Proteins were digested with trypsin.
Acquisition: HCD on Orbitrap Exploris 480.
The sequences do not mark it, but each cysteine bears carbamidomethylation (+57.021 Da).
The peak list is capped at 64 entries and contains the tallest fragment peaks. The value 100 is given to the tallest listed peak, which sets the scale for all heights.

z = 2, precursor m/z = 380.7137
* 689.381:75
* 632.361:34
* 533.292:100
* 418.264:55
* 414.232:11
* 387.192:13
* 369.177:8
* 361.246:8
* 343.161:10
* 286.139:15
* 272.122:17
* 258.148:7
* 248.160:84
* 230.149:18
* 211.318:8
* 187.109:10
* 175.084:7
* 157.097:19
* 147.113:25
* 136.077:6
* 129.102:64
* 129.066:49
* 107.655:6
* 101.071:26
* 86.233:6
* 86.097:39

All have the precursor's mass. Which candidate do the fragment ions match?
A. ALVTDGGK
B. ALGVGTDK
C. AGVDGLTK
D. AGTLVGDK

C. The b and y ion matches total 2 for A, 2 for B, 9 for C and 4 for D.

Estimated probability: 99%
Annotation:
immonium L/I: 86.097
a2: 101.071
b2: 129.066
y1-18: 129.102
y1: 147.113
int(GV): 157.097
y2-18: 230.149
y2: 248.160
y5-18^2: 258.148
int(GVD): 272.122
int(DGL): 286.139
b4: 343.161
y3: 361.246
y4: 418.264
y5: 533.292
y6: 632.361
y7: 689.381